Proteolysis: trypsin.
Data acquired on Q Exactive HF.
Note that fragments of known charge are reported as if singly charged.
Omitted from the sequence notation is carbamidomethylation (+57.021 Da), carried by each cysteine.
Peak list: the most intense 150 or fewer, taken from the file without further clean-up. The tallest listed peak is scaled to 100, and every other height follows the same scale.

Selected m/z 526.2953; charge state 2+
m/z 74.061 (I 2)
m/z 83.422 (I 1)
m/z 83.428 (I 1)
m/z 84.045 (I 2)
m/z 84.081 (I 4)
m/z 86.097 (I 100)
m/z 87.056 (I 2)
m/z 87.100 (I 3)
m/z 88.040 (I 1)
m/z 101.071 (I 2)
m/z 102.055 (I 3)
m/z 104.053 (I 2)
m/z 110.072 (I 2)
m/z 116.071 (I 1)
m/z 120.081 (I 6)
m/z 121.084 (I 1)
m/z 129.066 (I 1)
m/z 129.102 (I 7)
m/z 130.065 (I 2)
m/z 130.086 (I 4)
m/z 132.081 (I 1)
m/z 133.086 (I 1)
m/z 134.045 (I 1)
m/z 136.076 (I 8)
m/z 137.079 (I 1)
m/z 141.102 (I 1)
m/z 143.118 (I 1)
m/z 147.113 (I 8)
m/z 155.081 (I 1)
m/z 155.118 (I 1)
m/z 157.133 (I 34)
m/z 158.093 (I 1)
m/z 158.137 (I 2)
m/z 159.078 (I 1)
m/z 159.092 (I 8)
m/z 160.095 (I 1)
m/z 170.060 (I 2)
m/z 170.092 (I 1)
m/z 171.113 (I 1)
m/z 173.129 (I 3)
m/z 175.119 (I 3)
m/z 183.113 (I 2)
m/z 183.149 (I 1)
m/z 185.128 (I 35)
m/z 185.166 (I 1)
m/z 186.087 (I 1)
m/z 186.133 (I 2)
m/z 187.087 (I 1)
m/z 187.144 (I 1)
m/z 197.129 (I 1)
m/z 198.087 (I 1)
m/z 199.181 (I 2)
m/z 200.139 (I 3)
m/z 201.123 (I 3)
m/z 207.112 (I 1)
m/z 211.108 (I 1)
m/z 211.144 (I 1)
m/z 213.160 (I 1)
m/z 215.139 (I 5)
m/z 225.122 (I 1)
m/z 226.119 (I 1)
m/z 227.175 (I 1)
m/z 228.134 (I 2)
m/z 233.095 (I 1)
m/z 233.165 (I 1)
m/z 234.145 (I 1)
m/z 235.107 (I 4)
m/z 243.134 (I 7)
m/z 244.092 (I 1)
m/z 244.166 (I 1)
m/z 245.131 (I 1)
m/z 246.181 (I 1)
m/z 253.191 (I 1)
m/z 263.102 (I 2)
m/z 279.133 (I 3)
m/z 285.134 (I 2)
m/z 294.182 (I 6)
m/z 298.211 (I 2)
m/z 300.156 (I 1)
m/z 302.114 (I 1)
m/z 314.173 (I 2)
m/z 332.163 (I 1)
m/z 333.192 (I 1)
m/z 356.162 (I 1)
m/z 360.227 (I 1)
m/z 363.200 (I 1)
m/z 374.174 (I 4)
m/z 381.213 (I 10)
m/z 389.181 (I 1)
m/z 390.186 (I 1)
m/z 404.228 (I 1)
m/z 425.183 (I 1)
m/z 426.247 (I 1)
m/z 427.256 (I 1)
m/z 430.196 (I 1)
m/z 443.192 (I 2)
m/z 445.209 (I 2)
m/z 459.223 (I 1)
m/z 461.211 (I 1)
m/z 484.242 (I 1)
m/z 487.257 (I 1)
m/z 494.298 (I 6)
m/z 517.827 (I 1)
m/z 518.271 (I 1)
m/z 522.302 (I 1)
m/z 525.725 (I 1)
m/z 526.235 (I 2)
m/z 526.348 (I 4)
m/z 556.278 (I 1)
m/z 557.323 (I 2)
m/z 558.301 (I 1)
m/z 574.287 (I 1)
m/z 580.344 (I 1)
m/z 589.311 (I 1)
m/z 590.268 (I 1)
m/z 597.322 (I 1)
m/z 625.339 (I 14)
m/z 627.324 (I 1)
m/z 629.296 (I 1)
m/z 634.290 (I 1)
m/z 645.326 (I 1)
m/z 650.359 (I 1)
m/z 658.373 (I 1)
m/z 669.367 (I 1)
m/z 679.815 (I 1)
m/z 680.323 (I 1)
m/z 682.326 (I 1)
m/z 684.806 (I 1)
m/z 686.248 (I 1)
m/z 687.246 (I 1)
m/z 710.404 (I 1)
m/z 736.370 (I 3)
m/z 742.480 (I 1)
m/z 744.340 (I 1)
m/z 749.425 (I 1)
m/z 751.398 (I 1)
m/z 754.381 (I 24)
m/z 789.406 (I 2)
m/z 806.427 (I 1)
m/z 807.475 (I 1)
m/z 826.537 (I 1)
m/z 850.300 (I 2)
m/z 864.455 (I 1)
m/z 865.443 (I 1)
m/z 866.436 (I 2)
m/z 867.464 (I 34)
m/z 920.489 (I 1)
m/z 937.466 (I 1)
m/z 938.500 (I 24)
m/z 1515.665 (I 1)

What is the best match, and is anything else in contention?
IAIEMLSFK
Confidence in the match: 99%

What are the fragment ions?
L/I immonium at 86.097 | b2 at 185.128 | a2 at 157.133 | y7 at 867.464 | y6 at 754.381 | y8 at 938.500 | y5 at 625.339 | y3 at 381.213 | y1 at 147.113 | y1-H2O at 129.102 | int IE at 243.134 | F immonium at 120.081 | y2 at 294.182 | y4 at 494.298 | int IE-CO at 215.139 | int SF at 235.107 | int IEM at 374.174 | K-NH3 immonium at 84.081 | y1-NH3 at 130.086 | L/I immonium iso1 at 87.100 | int LS-CO at 173.129 | int LS at 201.123 | E immonium at 102.055 | y6-H2O at 736.370 | E-H2O immonium at 84.045 | int AIEM at 445.209 | int AIE at 314.173 | int LS-H2O at 183.113 | a2 iso1 at 158.137 | b3 at 298.211 | M immonium at 104.053 | b2 iso1 at 186.133 | int IEM-H2O at 356.162 | b5 at 558.301 | int MLS at 332.163 | y3-H2O at 363.200 | y8-H2O at 920.489 | int IEML at 487.257 | b4 at 427.256 | F immonium iso1 at 121.084 | int ML at 245.131 | int SF-CO at 207.112 | int IE-H2O at 225.122

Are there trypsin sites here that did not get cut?
Zero missed sites.